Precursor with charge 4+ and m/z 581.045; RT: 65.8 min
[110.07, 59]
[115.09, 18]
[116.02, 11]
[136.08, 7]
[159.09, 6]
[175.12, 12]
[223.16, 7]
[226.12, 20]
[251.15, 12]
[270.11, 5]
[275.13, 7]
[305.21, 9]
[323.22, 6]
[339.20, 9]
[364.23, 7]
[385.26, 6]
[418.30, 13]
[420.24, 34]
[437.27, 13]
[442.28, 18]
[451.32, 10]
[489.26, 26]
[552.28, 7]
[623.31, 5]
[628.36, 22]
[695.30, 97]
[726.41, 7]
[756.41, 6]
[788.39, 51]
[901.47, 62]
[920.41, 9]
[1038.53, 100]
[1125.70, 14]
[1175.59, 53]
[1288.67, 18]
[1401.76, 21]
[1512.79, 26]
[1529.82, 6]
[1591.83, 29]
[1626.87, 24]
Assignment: [TMTpro]-DC[Carbamidomethyl]DPQLLHHLC[Carbamidomethyl]WGPLR
Confidence in the match: near certain, 99%
Modifications: a TMTpro tag on the N-terminus, carbamidomethylation on C2 and carbamidomethylation on C11
Matched intensity: 81%
Peak labels:
[110.07, 59] [immonium H]
[115.09, 18] [n/a]
[116.02, 11] [n/a]
[136.08, 7] [n/a]
[159.09, 6] [immonium W]
[175.12, 12] [y1]
[223.16, 7] [internal LH-CO]
[226.12, 20] [internal PQ]
[251.15, 12] [internal LH]
[270.11, 5] [n/a]
[275.13, 7] [internal HH]
[305.21, 9] [whole tag]
[323.22, 6] [n/a]
[339.20, 9] [internal PQL]
[364.23, 7] [internal LLH]
[385.26, 6] [y3]
[418.30, 13] [n/a]
[420.24, 34] [b1]
[437.27, 13] [n/a]
[442.28, 18] [y4]
[451.32, 10] [n/a]
[489.26, 26] [n/a]
[552.28, 7] [a2]
[623.31, 5] [n/a]
[628.36, 22] [y5]
[695.30, 97] [b3]
[726.41, 7] [internal PQLLHH]
[756.41, 6] [n/a]
[788.39, 51] [y6]
[901.47, 62] [y7]
[920.41, 9] [b5]
[1038.53, 100] [y8]
[1125.70, 14] [n/a]
[1175.59, 53] [y9]
[1288.67, 18] [y10]
[1401.76, 21] [y11]
[1512.79, 26] [y12-NH3]
[1529.82, 6] [y12]
[1591.83, 29] [n/a]
[1626.87, 24] [y13]

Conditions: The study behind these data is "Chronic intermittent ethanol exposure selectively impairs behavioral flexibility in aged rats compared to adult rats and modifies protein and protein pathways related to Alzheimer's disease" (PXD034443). Source species: Rattus norvegicus. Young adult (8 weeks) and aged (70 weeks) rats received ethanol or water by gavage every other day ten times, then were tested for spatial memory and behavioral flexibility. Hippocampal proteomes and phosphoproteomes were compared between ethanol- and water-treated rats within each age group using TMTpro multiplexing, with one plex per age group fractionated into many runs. The sample: material: hippocampus; time: aged (70 weeks old at start); tmt mix: ethanol gavage and water gavage rats; fraction: 3. The proteins underwent trypsin digestion. Instrument = Q Exactive HF.